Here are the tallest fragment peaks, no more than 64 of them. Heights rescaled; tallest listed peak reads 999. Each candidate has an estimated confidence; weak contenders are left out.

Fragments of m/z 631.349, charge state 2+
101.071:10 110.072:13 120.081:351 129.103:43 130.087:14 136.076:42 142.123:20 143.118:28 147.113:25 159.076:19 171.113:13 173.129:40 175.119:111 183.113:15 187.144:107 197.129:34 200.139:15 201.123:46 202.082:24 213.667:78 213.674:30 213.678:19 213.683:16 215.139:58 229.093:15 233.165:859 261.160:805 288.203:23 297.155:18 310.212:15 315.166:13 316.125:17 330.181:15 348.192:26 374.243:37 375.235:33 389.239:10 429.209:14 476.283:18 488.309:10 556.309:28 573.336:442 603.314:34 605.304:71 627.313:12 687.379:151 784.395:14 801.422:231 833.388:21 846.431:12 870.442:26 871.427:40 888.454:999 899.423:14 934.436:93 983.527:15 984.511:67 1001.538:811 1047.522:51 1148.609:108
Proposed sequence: IFISNNPTSIR
Confidence: 0.99
Mods: none | Calculated monoisotopic mass: 1260.6826 Da | Matched intensity: 85% | Bond coverage: 10 of 10 | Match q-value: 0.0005 | Neutral mass: 1260.683 Da | Stretches of unproven order: none
Peaks accounted for: F immonium = 120.081 | internal-IS-CO = 173.129 | y1 = 175.119 | internal-IS-H2O = 183.113 | internal-IS = 201.123 | internal-SN = 202.082 | internal-NN = 229.093 | a2 = 233.165 | b2 = 261.160 | y2 = 288.203 | internal-ISN-H2O = 297.155 | internal-ISN = 315.166 | internal-SNN = 316.125 | internal-FIS-H2O = 330.181 | internal-FIS = 348.192 | b3 = 374.243 | y3 = 375.235 | internal-ISNN = 429.209 | y4 = 476.283 | y5-NH3 = 556.309 | y5 = 573.336 | y6 = 687.379 | y7-NH3 = 784.395 | y7 = 801.422 | b8-NH3 = 870.442 | y8-NH3 = 871.427 | y8 = 888.454 | y9-H2O = 983.527 | y9-NH3 = 984.511 | y9 = 1001.538 | y10 = 1148.609

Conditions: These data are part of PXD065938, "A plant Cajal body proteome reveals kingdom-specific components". Organism: Nicotiana benthamiana. The sample: material: leaf; extract: streptavidin-enriched biotinylated proteins; treatment: biotin labelling; method: Q Exactive HF, top7; pooled peak list. Proteins were digested with trypsin. Peaks come from MaxQuant's processed lists, in which most multiply charged fragments are given as 1+.